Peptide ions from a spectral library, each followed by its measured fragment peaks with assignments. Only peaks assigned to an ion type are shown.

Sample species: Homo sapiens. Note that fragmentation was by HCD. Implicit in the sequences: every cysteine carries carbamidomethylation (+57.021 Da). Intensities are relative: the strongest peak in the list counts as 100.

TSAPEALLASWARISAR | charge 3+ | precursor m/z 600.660
mz:161.09 int:3 (a2)
mz:171.08 int:28 (b2-18)
mz:175.12 int:5 (y1)
mz:189.09 int:4 (b2)
mz:199.11 int:6 (internal-PE-28)
mz:227.10 int:5 (internal-PE)
mz:242.11 int:10 (b3-18)
mz:298.14 int:9 (internal-APE)
mz:509.28 int:14 (y9(2+))
mz:514.29 int:66 (y14(3+))
mz:565.82 int:31 (y10(2+))
mz:622.37 int:16 (y11(2+))
mz:657.88 int:61 (y12(2+))
mz:722.41 int:36 (y13(2+))
mz:770.93 int:100 (y14(2+))
mz:806.45 int:22 (y15(2+))
mz:849.97 int:7 (y16(2+))
How sure: 90%